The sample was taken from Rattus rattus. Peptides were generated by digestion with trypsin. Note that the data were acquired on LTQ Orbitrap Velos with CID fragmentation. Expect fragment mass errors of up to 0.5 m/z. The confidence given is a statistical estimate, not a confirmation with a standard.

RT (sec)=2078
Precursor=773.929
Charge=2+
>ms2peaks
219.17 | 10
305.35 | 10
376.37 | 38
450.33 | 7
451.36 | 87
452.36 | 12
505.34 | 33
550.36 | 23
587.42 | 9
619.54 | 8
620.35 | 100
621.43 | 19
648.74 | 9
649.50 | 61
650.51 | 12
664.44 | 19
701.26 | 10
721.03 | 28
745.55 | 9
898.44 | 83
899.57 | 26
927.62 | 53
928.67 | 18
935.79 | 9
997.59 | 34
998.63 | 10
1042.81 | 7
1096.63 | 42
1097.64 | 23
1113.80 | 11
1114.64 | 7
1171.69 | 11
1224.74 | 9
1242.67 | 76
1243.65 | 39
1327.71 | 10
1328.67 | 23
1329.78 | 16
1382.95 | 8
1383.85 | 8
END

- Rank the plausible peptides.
  (+304.21)-AEDYDVVK(+304.21), secure, 99%

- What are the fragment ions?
  451.36 is y1 | 550.36 is y2 | 649.50 is y3 | 927.62 is y5 | 1042.81 is y6 | 1171.69 is y7 | 376.37 is b1 | 505.34 is b2 | 620.35 is b3 | 898.44 is b5 | 997.59 is b6 | 1096.63 is b7 | 452.36 is y1 iso1 | 621.43 is b3 iso1 | 650.51 is y3 iso1 | 899.57 is b5 iso1 | 928.67 is y5 iso1 | 998.63 is b6 iso1 | 1097.64 is b7 iso1

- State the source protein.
  Rho-associated protein kinase 2 (Rock2, Q62868, Rattus norvegicus), residues 89 to 96.